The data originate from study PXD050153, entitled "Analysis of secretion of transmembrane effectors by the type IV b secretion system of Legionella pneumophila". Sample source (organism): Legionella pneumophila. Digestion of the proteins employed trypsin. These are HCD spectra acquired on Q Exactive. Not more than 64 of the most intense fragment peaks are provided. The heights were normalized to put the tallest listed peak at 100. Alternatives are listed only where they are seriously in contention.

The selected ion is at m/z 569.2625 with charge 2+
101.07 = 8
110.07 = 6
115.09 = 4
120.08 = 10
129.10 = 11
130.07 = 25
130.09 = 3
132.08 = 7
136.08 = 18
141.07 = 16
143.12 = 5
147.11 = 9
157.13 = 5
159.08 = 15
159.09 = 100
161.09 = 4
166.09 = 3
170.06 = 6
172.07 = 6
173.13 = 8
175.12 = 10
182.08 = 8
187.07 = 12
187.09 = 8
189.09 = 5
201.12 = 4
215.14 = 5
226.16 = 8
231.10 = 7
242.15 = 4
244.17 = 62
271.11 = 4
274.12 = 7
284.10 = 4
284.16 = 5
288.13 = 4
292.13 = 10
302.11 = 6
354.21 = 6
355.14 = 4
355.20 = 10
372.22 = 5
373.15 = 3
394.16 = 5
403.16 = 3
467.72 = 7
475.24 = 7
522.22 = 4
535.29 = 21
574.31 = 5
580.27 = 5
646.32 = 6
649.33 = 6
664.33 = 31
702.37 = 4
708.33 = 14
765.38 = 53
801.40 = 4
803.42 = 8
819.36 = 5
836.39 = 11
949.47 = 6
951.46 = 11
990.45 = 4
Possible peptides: {"ADWTEYQPK": "99%"}
Mods: none
Elemental formula: C52H72N12O17
Calculated mass: 1136.5138 Da
Matched intensity: 65%
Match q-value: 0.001
Neutral mass: 1136.510 Da
Order not fixed by the main ion series: A1-D2
Annotation: 101.07 [immonium Q], 129.10 [y1-H2O], 130.09 [y1-NH3], 136.08 [immonium Y], 147.11 [y1], 159.08 [a2], 159.09 [immonium W], 187.07 [b2], 226.16 [y2-H2O], 231.10 [TE internal], 244.17 [y2], 274.12 [DW-CO internal], 288.13 [WT internal], 292.13 [YQ internal], 302.11 [DW internal], 354.21 [y3-H2O], 355.14 [b3-H2O], 355.20 [y3-NH3], 372.22 [y3], 373.15 [b3], 394.16 [TEY internal], 403.16 [DWT internal], 467.72 [y7-NH3++], 522.22 [TEYQ internal], 535.29 [y4], 646.32 [y5-H2O], 664.33 [y5], 765.38 [y6], 951.46 [y7]